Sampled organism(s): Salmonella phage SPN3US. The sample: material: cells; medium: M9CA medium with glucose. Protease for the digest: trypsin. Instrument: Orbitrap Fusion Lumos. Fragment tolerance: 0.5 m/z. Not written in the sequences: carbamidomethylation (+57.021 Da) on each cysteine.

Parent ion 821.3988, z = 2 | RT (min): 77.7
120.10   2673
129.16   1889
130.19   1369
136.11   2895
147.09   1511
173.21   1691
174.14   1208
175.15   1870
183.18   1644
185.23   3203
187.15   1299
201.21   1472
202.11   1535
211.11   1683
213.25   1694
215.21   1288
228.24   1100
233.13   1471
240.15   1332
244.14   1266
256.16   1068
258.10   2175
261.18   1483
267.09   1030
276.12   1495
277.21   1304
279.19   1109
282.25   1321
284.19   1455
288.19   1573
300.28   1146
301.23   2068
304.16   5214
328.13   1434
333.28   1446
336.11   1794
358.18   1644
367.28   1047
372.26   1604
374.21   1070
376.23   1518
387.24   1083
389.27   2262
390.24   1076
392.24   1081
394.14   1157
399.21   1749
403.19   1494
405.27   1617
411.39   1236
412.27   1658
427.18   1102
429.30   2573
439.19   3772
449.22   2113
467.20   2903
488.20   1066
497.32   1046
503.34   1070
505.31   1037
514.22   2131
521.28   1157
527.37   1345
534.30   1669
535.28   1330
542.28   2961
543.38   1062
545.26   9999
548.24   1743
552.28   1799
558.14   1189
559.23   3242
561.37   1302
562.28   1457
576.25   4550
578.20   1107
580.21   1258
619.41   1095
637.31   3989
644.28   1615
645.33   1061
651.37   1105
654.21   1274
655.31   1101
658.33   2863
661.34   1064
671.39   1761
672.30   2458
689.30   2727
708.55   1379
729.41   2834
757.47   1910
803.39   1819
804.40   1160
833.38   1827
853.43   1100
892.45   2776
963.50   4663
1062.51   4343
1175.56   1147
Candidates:
  MGDYIVAYALPDDAK - 0.99
Chemical formula: C74H112N16O24S; Calculated monoisotopic mass: 1640.7756 Da; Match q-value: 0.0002; Observed mass: 1640.783 Da
Peak labels: {"y1-H2O+": 129.16, "immonium Y": 136.11, "y1+": 147.09, "a3+": 276.12, "b3+": 304.16, "y3+": 333.28, "a4+": 439.19, "b4-H2O+": 449.22, "b4+": 467.20, "y5+": 545.26, "a5+": 552.28, "b5-H2O+": 562.28, "b5+": 580.21, "a6+": 651.37, "y6+": 658.33, "b6-H2O+": 661.34, "y7+": 729.41, "y8+": 892.45, "y9+": 963.50, "y10+": 1062.51, "y11+": 1175.56}